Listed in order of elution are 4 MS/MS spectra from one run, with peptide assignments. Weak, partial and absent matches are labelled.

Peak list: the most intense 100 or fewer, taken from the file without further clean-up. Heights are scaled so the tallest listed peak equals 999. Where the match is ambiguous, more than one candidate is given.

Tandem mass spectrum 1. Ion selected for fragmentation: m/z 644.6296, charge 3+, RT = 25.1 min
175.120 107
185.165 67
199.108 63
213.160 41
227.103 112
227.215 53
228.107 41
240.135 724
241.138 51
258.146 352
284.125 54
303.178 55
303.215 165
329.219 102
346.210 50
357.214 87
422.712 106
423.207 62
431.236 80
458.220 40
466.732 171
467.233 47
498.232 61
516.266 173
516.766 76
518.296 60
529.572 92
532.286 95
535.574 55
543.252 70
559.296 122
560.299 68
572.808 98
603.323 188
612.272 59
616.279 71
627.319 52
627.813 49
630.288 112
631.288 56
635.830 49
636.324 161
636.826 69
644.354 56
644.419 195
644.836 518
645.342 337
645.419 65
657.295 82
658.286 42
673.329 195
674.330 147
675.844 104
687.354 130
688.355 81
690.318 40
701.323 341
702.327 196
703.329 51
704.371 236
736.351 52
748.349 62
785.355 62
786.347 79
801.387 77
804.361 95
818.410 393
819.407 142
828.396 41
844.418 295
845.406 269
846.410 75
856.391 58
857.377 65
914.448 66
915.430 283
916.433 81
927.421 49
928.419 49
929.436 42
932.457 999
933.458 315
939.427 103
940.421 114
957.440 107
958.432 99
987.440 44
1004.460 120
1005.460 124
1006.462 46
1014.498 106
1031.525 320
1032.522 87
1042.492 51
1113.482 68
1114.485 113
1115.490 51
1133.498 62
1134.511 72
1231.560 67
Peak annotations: -
Assignment: no peptide assigned

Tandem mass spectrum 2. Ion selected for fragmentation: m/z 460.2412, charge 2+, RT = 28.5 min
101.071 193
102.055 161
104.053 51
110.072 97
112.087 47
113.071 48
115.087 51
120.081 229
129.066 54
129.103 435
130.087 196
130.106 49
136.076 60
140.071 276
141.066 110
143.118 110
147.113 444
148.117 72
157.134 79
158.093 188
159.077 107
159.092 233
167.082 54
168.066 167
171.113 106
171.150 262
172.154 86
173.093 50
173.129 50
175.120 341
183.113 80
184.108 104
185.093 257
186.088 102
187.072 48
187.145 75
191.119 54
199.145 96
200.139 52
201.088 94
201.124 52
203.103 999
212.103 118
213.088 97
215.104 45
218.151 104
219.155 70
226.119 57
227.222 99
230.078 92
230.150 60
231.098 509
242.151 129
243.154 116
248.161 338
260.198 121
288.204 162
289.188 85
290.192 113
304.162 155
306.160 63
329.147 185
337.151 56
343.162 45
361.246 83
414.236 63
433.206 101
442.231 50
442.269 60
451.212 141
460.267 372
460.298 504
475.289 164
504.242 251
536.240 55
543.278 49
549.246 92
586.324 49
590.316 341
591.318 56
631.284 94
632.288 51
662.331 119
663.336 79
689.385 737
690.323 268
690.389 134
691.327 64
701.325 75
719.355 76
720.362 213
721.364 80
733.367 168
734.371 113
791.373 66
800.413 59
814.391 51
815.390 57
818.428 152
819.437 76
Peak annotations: 203.10 [a2], 689.39 [y6], 231.10 [b2], 147.11 [y1], 129.10 [y1-H2O], 590.32 [y5], 248.16 [y2], 130.09 [y1-NH3], 329.15 [internal-VDN], 475.29 [y4], 102.06 [immonium E], 818.43 [y7], 690.39 [y6 13C], 213.09 [b2-H2O], 361.25 [y3], 819.44 [y7 13C], 148.12 [y1 13C], 230.15 [y2-H2O], 800.41 [y7-H2O], 591.32 [y5 13C], 442.23 [internal-VDNL], 130.11 [y1-H2O 13C], 343.16 [internal-DNL]
Assignment: TEVDNLTK
Assignment confidence: very high
Cleavages seen: 7 of 7 | Protein's organism: Danio rerio

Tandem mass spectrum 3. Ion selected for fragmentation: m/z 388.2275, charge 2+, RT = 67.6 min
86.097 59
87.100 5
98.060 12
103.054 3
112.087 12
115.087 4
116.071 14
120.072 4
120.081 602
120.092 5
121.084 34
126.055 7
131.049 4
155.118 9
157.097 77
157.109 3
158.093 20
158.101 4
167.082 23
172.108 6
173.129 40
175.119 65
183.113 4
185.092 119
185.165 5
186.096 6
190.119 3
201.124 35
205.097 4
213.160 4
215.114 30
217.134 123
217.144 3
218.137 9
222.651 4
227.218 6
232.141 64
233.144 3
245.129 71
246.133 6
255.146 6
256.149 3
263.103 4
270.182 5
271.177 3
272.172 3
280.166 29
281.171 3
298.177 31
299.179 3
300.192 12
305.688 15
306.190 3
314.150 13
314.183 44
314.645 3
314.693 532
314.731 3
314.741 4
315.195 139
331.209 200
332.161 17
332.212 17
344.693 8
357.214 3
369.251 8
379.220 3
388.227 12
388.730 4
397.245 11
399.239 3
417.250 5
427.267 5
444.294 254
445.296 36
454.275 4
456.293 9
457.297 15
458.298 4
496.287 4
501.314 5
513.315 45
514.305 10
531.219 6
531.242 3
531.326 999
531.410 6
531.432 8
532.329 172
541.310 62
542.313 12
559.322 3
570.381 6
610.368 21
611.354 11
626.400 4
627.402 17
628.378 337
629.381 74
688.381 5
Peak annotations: 531.33 [y5], 120.08 [immonium F], 331.21 [y3], 532.33 [y5 13C], 217.13 [a2], 157.10 [internal-VG], 245.13 [b2], 175.12 [y1], 232.14 [y2], 513.32 [y5-H2O], 314.18 [y3-NH3], 173.13 [internal-VT-CO], 201.12 [internal-VT], 121.08 [immonium F 13C], 215.11 [y2-NH3], 158.09 [y1-NH3], 332.21 [y3 13C], 112.09 [immonium R-NH3], 388.23 [prec(2+)], 300.19 [internal-VTV], 218.14 [a2 13C], 246.13 [b2 13C], 388.73 [prec(2+) 13C], 158.10 [internal-VG 13C], 183.11 [internal-VT-H2O], 157.11 [y1-H2O], 379.22 [prec-H2O(2+)], 357.21 [internal-VTVG], 233.14 [y2 13C]
Assignment: PFVTVGR
Assignment confidence: very low
Lower-ranked matches: MLSLGVR (very low)
The evidence is split between these peptides.

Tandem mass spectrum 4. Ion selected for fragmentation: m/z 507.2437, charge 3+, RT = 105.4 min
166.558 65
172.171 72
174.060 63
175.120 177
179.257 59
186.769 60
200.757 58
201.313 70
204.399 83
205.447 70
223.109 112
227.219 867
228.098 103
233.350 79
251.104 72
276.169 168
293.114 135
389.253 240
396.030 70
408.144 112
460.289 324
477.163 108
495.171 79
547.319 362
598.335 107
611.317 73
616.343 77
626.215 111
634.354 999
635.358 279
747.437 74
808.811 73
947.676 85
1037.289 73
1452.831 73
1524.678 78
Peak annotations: 634.35 [y6], 547.32 [y5], 460.29 [y4], 635.36 [y6 13C], 389.25 [y3], 175.12 [y1], 276.17 [y2], 293.11 [internal-YE], 223.11 [internal-SY-CO], 408.14 [internal-YED], 626.22 [b5], 495.17 [internal-SYED], 616.34 [y6-H2O], 747.44 [y7], 251.10 [internal-SY]
Assignment: MSYEDFLSSAITR
Assignment confidence: very high
Cleavages seen: 8 of 12 | Protein's organism: Danio rerio

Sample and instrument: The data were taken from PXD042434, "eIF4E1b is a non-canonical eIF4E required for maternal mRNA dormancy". Origin (species): Danio rerio. The proteins underwent trypsin digestion. Note that fragmentation was by HCD.